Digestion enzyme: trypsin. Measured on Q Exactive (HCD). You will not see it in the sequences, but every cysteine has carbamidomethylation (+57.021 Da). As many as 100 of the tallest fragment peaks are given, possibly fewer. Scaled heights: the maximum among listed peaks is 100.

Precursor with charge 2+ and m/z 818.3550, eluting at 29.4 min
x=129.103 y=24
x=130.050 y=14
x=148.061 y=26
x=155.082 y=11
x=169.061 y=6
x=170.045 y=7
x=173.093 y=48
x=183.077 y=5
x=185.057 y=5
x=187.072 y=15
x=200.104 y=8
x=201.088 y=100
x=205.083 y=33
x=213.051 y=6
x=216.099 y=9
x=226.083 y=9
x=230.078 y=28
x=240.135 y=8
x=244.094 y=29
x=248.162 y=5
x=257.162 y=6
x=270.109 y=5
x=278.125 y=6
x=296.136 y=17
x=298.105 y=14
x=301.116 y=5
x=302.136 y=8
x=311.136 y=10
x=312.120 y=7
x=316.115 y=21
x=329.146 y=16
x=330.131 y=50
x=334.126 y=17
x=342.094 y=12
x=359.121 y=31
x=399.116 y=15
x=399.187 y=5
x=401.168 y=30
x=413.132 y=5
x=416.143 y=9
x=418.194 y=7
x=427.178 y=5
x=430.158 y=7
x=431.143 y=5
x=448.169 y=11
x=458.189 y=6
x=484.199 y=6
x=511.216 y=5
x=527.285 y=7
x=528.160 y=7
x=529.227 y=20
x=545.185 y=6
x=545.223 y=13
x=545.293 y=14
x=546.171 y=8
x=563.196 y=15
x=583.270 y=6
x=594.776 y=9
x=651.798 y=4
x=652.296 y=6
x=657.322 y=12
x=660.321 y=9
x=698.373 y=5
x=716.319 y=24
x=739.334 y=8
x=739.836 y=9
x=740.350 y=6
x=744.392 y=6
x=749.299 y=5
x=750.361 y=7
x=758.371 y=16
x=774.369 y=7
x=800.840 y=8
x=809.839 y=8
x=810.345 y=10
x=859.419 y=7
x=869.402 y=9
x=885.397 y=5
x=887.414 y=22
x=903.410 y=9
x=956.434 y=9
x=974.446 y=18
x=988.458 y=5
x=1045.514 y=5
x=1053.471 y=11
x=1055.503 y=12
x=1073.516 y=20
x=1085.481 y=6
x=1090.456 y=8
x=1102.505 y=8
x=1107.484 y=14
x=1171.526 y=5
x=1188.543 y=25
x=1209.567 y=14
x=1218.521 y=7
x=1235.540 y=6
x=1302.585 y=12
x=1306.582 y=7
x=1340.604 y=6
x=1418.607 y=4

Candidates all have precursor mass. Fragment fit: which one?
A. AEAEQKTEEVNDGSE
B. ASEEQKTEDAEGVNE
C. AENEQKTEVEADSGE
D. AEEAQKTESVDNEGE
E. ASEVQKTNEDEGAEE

D

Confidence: near certain
Fragment annotation:
130.050: y1-18
148.061: y1
173.093: a2
183.077: b2-18
187.072: y2-18
200.104: internal AQ
201.088: b2
205.083: y2
216.099: internal NE-28
226.083: internal NE-18
230.078: internal DN
244.094: internal NE
257.162: internal QK
301.116: internal NEG
302.136: a3
311.136: internal EAQ-18
312.120: b3-18
316.115: y3-18
329.146: internal EAQ
330.131: b3
334.126: y3
359.121: internal DNE
401.168: b4
416.143: internal DNEG
430.158: y4-18
431.143: y4-17
448.169: y4
458.189: internal EEAQ
511.216: b5-18
529.227: b5
545.185: y5-18
546.171: y5-17
563.196: y5
594.776: b11(2+)
651.798: b12(2+)
652.296: b12(2+)+i
657.322: b6
716.319: b13(2+)
749.299: y7
758.371: b7
809.839: p-17(2+)
810.345: p-17(2+)+i
859.419: a8
869.402: b8-18
887.414: b8
956.434: b9-18
974.446: b9
1045.514: a10
1055.503: b10-18
1073.516: b10
1090.456: y10-17
1107.484: y10
1171.526: b11-17
1188.543: b11
1218.521: y11-17
1235.540: y11
1302.585: b12
1306.582: y12
1418.607: y13-17